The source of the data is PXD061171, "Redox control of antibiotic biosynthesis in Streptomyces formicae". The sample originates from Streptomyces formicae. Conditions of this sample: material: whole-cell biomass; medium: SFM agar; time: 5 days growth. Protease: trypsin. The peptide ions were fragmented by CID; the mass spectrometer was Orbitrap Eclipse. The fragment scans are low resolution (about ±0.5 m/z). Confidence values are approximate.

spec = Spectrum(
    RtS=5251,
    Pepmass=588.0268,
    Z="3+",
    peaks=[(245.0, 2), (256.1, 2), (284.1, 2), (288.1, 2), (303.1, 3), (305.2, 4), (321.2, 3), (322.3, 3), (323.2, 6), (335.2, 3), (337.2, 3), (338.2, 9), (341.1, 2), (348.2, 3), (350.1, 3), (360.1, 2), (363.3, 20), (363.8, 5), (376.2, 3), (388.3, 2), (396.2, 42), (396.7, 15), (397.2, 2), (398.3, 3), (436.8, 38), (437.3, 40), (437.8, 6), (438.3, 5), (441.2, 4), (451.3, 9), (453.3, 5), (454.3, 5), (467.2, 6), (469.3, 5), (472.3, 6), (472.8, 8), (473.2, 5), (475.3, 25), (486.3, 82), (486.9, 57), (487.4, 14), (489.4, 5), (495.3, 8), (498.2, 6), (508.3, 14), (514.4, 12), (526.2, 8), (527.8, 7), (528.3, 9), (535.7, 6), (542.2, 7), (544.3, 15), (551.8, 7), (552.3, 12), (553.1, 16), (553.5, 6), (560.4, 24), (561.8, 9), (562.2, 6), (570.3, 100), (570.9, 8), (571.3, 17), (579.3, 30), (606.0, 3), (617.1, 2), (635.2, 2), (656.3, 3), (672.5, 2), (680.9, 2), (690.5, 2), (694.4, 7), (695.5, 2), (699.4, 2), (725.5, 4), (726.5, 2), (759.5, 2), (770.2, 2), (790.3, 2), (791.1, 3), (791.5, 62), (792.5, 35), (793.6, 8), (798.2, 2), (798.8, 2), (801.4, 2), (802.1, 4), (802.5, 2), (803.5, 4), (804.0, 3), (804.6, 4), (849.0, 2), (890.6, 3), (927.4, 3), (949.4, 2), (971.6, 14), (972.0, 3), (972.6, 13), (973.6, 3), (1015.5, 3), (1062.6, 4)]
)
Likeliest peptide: [+304.2071]-AVLHFVPWGK[+304.2071]
Confidence: 99%
Monoisotopic mass: 1761.0587 Da
Error: -0.1 ppm
Intensity explained: 51%
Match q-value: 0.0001
Organism: Streptomyces formicae
Observed mass: 1761.059 Da
Order taken from the database: L3-H4
Matched peaks: 570.3 b3-H2O | 486.3 b6²⁺ | 791.5 y4 | 396.2 y4²⁺ | 436.8 b5²⁺ | 792.5 y4+i | 579.3 y7-NH3²⁺ or y7-H2O²⁺ | 475.3 b2 | 560.4 a3 | 363.3 b4²⁺ | 971.6 b6 | 508.3 y2 | 451.3 y1 | 694.4 y3 | 725.5 b4 | 890.6 y5 | 376.2 b1 | 695.5 y3+i | 726.5 b4+i